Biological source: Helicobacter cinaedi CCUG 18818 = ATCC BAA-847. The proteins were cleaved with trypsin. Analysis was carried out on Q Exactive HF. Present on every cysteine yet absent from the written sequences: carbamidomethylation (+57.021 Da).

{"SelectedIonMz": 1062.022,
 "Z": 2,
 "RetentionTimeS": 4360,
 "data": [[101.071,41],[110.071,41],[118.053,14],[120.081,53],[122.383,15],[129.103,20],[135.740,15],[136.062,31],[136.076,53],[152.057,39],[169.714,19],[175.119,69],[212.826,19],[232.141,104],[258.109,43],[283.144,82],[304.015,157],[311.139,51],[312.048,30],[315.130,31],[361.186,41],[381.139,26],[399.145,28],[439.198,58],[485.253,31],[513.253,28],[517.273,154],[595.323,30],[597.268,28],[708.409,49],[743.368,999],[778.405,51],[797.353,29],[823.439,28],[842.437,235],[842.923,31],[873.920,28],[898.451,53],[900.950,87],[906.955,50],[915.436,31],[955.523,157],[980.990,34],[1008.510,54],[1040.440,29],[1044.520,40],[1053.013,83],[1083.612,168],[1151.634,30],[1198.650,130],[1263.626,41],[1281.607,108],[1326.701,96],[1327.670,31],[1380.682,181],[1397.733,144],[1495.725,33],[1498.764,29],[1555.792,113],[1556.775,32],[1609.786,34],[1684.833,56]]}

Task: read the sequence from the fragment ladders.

Precursor neutral mass is 2122.029 Da (m/z 1062.022, charge state 2+).

Reading from the C-terminal end, the y series starts at water plus a proton (19.018):
y1 175.119: +156.101 = R
y2 232.141: +57.022 = G
y3 361.186: +129.045 = E
y ion 517.273: +156.087 = a gap (could be R, or G + V, in either order)
y ion 743.368: +226.095 = a gap (could be E + P, in either order)
y ion 842.437: +99.069 = V
y ion 955.523: +113.086 = L/I
y ion 1083.612: +128.089 = K
y ion 1198.650: +115.038 = D
y ion 1326.701: +128.051 = Q
y ion 1397.733: +71.032 = A
y ion 1498.764: +101.031 = T
y ion 1555.792: +57.028 = G
y ion 1684.833: +129.041 = E
Mass difference, last y ion to MH+: 438.20 = an unassigned stretch

The b ions, taken from the N-terminus, build up from a proton (1.007):
b2 311.139: +310.132 = a gap (could be F + Y, in either order)
b3 439.198: +128.059 = Q
b ion 797.353: +358.155 = an unassigned stretch
b ion 1040.440: +243.087 = a gap (could be D + Q, or E + N, or G + W, in either order)
b ion 1281.607: +241.167 = a gap (could be K + L/I, in either order)
b ion 1380.682: +99.075 = V

Result: (310.132 Da)QEGTAQDKLV(226.095 Da)(156.087 Da)EGR, incomplete where a mass is shown. I and L are not distinguished.

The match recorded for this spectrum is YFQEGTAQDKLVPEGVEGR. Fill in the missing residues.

YF weighs 310.132, for the gap of 310.132.
PE weighs 226.095, for the gap of 226.095.
GV weighs 156.090, for the gap of 156.087.
The whole peptide comes to 2122.033 Da, against 2122.029 measured.

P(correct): 99%
Assignments:
m/z 175.119: y1
m/z 232.141: y2
m/z 361.186: y3
m/z 517.273: y5
m/z 743.368: y7
m/z 842.437: y8
m/z 955.523: y9
m/z 1083.612: y10
m/z 1198.650: y11
m/z 1326.701: y12
m/z 1397.733: y13
m/z 1498.764: y14
m/z 1555.792: y15
m/z 778.405: y15++
m/z 1684.833: y16
m/z 842.923: y16++
m/z 906.955: y17++
m/z 311.139: b2
m/z 439.198: b3
m/z 797.353: b7
m/z 1040.440: b9
m/z 1281.607: b11
m/z 1380.682: b12
m/z 898.451: y17-NH3++
m/z 283.144: a2
m/z 1053.013: prec-H2O++
m/z 258.109: internal QE
m/z 315.130: internal QEG
m/z 101.071: imm. Q
m/z 120.081: imm. F
m/z 136.076: imm. Y